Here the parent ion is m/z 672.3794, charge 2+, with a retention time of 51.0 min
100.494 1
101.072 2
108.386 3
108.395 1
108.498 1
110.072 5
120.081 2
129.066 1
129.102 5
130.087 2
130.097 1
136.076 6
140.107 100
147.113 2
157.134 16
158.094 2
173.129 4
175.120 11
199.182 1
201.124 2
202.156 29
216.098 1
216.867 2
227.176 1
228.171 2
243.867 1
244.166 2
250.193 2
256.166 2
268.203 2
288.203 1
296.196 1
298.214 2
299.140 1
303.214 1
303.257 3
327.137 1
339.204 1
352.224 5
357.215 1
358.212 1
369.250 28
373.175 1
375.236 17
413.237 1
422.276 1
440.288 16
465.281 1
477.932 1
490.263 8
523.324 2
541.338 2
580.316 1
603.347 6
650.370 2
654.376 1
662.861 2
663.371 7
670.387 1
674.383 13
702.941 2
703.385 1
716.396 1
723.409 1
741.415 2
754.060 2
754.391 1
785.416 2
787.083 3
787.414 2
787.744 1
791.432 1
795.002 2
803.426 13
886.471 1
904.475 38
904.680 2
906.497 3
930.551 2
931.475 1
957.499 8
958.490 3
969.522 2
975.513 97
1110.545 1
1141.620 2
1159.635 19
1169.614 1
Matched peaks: 157.134 a(1), 158.094 y(1)-NH3, 173.129 internal SL-CO, 175.120 y(1), 201.124 internal SL, 228.171 internal K(prop)A-CO, 256.166 internal K(prop)A, 288.203 y(2), 339.204 internal K(prop)AT-H2O, 352.224 b(2)-NH3, 357.215 internal K(prop)AT, 358.212 y(3)-NH3, 369.250 b(2), 373.175 internal ATEA, 375.236 y(3), 422.276 b(3)-H2O, 440.288 b(3), 490.263 y(4), 523.324 b(4)-H2O, 541.338 b(4), 580.316 y(10)++, 603.347 y(5), 663.371 prec-H2O++, 674.383 y(6), 723.409 b(6)-H2O, 741.415 b(6), 785.416 y(7)-H2O, 803.426 y(7), 886.471 y(8)-H2O, 904.475 y(8), 957.499 y(9)-H2O, 958.490 y(9)-NH3, 969.522 b(8), 975.513 y(9), 1141.620 y(10)-H2O, 1159.635 y(10)
Peptide call: K(prop)K(prop)ATEAIDSLR, probability 90%
Modifications: propionylation on K1 and propionylation on K2
Precursor mass error: -1.0 ppm
Intensity explained: 61%
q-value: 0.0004
Protein: F-box only protein 28 (FBXO28, Q9NVF7)
Location: 349-359
Observed mass: 1342.744 Da
Order taken from the database: none

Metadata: The sample originates from Homo sapiens. Digestion protease: trypsin. Acquisition: HCD on Q Exactive HF.